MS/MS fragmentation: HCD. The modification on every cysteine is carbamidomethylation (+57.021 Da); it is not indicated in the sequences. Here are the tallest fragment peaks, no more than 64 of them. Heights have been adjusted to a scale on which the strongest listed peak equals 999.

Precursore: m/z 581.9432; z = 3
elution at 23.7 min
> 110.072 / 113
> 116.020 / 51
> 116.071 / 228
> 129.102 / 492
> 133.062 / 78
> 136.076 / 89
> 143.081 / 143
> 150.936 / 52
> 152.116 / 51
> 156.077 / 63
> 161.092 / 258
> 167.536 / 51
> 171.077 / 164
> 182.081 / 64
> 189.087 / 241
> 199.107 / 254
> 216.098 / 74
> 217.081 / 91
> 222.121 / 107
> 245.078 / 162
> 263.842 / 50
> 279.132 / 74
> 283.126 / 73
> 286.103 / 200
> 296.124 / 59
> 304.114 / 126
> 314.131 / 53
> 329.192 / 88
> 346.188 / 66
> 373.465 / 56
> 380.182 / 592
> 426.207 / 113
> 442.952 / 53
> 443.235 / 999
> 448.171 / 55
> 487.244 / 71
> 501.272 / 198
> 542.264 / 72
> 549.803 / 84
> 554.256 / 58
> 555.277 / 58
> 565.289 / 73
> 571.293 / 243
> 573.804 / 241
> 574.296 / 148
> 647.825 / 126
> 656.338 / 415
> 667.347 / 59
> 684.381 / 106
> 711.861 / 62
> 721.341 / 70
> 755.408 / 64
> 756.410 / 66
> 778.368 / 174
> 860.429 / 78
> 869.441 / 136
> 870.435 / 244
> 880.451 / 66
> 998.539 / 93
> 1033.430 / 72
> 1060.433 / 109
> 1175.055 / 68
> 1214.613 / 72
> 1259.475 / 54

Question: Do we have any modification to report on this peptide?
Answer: No reportable modification.

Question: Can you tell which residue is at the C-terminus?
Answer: Asparagine, i.e. N.

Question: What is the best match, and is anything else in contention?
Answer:
  STDEPSEKDALQPGRN - 0.99

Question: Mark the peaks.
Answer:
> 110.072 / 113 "none"
> 116.020 / 51 "none"
> 116.071 / 228 "none"
> 129.102 / 492 "none"
> 133.062 / 78 "y1"
> 136.076 / 89 "none"
> 143.081 / 143 "none"
> 150.936 / 52 "none"
> 152.116 / 51 "none"
> 156.077 / 63 "none"
> 161.092 / 258 "a2"
> 167.536 / 51 "none"
> 171.077 / 164 "b2-H2O"
> 182.081 / 64 "none"
> 189.087 / 241 "b2"
> 199.107 / 254 "none"
> 216.098 / 74 "none"
> 217.081 / 91 "int TD"
> 222.121 / 107 "y4++"
> 245.078 / 162 "int DE"
> 263.842 / 50 "none"
> 279.132 / 74 "none"
> 283.126 / 73 "none"
> 286.103 / 200 "b3-H2O"
> 296.124 / 59 "none"
> 304.114 / 126 "b3"
> 314.131 / 53 "none"
> 329.192 / 88 "none"
> 346.188 / 66 "y3"
> 373.465 / 56 "none"
> 380.182 / 592 "none"
> 426.207 / 113 "y4-NH3"
> 442.952 / 53 "none"
> 443.235 / 999 "y4"
> 448.171 / 55 "none"
> 487.244 / 71 "none"
> 501.272 / 198 "none"
> 542.264 / 72 "none"
> 549.803 / 84 "none"
> 554.256 / 58 "none"
> 555.277 / 58 "none"
> 565.289 / 73 "none"
> 571.293 / 243 "y5"
> 573.804 / 241 "none"
> 574.296 / 148 "none"
> 647.825 / 126 "y12-NH3++"
> 656.338 / 415 "y12++"
> 667.347 / 59 "y6-NH3"
> 684.381 / 106 "y6"
> 711.861 / 62 "y13-H2O++"
> 721.341 / 70 "none"
> 755.408 / 64 "y7"
> 756.410 / 66 "none"
> 778.368 / 174 "y14++"
> 860.429 / 78 "none"
> 869.441 / 136 "none"
> 870.435 / 244 "y8"
> 880.451 / 66 "none"
> 998.539 / 93 "y9"
> 1033.430 / 72 "none"
> 1060.433 / 109 "b10"
> 1175.055 / 68 "none"
> 1214.613 / 72 "y11"
> 1259.475 / 54 "none"

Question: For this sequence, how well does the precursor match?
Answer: The error is +0.4 ppm, given a calculated m/z of 581.9430.

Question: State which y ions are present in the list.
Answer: y1, y3, y4, y5, y6, y7, y8, y9, y11, y12 and y14.

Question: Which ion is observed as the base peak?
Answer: m/z 443.235 is labelled y4, which refers to the last 4 residues (PGRN), charge 1+.

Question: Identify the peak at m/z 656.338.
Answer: m/z 656.338 is labelled y12++, which refers to the last 12 residues (PSEKDALQPGRN), charge 2+.